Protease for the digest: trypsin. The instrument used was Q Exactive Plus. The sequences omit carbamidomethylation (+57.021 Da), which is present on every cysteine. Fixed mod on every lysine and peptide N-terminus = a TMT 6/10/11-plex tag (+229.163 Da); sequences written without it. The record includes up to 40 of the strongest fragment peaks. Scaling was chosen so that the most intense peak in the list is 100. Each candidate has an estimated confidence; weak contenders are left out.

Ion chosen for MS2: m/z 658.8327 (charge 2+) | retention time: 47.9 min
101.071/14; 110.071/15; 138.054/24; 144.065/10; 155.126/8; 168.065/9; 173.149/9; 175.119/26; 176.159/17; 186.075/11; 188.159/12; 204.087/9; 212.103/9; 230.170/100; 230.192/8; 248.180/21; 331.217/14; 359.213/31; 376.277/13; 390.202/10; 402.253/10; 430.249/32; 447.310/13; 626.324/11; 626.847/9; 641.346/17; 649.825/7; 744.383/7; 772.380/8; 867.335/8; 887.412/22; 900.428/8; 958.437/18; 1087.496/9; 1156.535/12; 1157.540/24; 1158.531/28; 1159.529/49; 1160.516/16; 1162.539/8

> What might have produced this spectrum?
- EAPNMQNQR (prob. 99%)

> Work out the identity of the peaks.
immonium Q = 101.071, y1 = 175.119, tag ion = 230.170, a1 = 331.217, b1 = 359.213, a2 = 402.253, b2 = 430.249, b4 = 641.346, parent-H2O++ = 649.825, b5 = 772.380, y7 = 887.412, b6 = 900.428, y8 = 958.437

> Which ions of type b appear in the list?
b1, b2, b4, b5 and b6.

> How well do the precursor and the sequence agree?
theoretical_mz=658.8326; error=+0.2 ppm.

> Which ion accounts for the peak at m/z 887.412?
The ion observed at m/z 887.412 is y7. It represents the last 7 residues (PNMQNQR), charge 1+.

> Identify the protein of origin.
Calcium-activated chloride channel regulator 1 (CLCA1, Q2TU62), residues 258 to 266; number of other genes with the same peptide: 1.